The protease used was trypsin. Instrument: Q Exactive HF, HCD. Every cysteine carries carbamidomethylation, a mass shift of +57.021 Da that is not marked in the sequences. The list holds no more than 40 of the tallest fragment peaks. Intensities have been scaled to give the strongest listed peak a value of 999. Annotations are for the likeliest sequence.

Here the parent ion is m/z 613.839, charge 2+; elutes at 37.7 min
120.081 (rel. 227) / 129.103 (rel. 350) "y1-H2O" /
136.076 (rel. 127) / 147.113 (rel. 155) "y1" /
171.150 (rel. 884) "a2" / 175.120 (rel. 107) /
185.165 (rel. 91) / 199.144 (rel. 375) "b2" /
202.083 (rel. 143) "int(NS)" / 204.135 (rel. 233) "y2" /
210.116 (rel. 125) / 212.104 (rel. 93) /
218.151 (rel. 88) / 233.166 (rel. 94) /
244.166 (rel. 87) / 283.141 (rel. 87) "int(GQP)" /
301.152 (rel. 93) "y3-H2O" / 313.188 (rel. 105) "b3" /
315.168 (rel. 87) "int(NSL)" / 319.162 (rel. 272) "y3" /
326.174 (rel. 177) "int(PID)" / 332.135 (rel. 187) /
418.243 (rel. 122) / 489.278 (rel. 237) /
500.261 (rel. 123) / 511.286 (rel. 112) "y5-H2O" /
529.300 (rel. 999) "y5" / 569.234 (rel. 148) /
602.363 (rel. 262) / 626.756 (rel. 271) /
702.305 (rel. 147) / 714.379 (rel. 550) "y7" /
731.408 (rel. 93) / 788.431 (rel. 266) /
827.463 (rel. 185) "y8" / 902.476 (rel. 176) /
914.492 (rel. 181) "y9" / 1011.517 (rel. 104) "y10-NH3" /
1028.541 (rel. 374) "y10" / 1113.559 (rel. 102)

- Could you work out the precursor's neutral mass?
  Using (m/z − 1.00728) × 2, the mass is 1225.663 Da.

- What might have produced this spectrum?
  {"VVNSLGQPIDGK": "firm, 99%"}

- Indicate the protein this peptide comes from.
  ATP synthase subunit alpha (atpA, Q180W8), residues 107 to 118.

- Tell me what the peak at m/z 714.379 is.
  Peak m/z 714.379 -> y7: the last 7 residues (GQPIDGK), charge 1+.

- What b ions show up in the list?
  b2 and b3.

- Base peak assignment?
  The signal at m/z 529.300 is annotated y5: the last 5 residues (PIDGK), charge 1+.